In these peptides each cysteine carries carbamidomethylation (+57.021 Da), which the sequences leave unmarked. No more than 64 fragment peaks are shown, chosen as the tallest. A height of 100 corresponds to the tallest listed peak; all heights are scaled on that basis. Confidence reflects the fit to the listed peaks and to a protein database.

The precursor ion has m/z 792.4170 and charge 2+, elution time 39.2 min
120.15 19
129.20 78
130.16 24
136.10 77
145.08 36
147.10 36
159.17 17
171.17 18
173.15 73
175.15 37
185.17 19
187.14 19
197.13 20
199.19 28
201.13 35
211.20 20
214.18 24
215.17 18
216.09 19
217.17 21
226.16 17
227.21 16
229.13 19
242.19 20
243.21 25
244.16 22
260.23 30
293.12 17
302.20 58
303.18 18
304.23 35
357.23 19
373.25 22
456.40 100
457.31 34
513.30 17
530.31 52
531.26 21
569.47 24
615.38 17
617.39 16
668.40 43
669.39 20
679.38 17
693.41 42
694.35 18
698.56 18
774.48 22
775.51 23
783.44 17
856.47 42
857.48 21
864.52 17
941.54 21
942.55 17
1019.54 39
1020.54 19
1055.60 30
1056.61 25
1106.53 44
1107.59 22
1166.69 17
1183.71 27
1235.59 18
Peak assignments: 129.20 = y1-H2O, 145.08 = a2, 147.10 = y1, 173.15 = b2, 242.19 = y2-H2O, 243.21 = y2-NH3, 260.23 = y2, 302.20 = b3, 373.25 = a4, 456.40 = y4, 457.31 = y4 isotope, 569.47 = y5, 615.38 = a6, 698.56 = y6, 783.44 = prec-H2O^2, 941.54 = y8, 1055.60 = y9, 1056.61 = y9 isotope, 1166.69 = y10-NH3, 1183.71 = y10
Likeliest peptide: TAEVQNNEELPVLK
Reliability: secure
Molecular formula: C68H114N18O25
Theoretical neutral mass: 1582.8203 Da
Mass error: -0.5 ppm
Matched intensity: 39%
Cleavages seen: 10 of 13
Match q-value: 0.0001
Source protein: Uncharacterized protein (A0A913XX38)
Organism: Exaiptasia diaphana

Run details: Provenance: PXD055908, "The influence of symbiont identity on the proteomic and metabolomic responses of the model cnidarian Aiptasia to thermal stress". Sampled organism(s): Exaiptasia diaphana. Experimental condition: material: host tissue fraction (symbionts removed). Digestion of the proteins employed trypsin. Peptides were fragmented with HCD and the spectra were recorded on Orbitrap Fusion Lumos. MS2 resolution: low (0.5 m/z tolerance).